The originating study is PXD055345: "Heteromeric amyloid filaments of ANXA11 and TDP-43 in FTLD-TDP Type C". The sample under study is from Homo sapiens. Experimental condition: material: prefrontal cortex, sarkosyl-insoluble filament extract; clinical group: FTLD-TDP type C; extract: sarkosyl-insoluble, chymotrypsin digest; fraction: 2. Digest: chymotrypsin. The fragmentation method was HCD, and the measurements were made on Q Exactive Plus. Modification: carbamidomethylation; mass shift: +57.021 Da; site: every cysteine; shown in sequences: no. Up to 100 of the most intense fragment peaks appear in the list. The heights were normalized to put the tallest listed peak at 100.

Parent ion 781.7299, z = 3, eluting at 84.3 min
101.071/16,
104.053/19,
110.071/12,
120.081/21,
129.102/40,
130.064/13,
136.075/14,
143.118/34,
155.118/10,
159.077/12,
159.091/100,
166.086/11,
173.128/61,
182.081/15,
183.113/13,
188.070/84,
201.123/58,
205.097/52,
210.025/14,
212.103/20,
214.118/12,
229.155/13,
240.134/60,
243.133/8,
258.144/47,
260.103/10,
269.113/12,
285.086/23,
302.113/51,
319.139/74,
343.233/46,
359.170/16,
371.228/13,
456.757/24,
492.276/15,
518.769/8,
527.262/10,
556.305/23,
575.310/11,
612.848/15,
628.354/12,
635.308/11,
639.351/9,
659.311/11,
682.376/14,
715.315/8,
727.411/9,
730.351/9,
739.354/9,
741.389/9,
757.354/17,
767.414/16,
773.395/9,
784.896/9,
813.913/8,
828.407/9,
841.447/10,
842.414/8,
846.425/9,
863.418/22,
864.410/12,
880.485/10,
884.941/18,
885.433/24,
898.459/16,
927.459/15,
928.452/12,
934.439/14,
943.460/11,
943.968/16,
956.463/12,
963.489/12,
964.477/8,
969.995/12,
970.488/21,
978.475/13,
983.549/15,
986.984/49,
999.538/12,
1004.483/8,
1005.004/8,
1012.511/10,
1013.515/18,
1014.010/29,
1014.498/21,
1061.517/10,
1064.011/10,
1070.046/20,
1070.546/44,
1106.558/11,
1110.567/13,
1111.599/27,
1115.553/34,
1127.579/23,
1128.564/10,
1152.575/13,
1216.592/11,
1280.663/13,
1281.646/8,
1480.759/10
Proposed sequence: LSGISNAEARQPGKAPNFSVNW [firm, 99%]
Modifications: none
Share of listed intensity explained: 47%
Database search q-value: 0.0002
Protein match: Double-stranded RNA-specific editase 1 (ADARB1, P78563)
Taxon: Homo sapiens
Observed mass: 2342.168 Da
Peak identities: 101.07 [imm Q], 120.08 [imm F], 159.09 [imm W], 173.13 [a2], 183.11 [b2-18], 201.12 [b2], 205.10 [y1], 212.10 [int PN], 214.12 [int VN], 240.13 [b3-18], 258.14 [b3], 302.11 [y2-17], 319.14 [y2], 343.23 [a4], 359.17 [int PNF], 371.23 [b4], 659.31 [int PNFSVN], 842.41 [y15-17^2], 934.44 [y8], 943.46 [y17^2], 943.97 [y17^2 13C], 963.49 [b19^2], 978.48 [y18-17^2], 986.98 [y18^2], 1070.05 [b21^2], 1070.55 [b21^2 13C], 1115.55 [y21^2], 1127.58 [b11], 1281.65 [b13]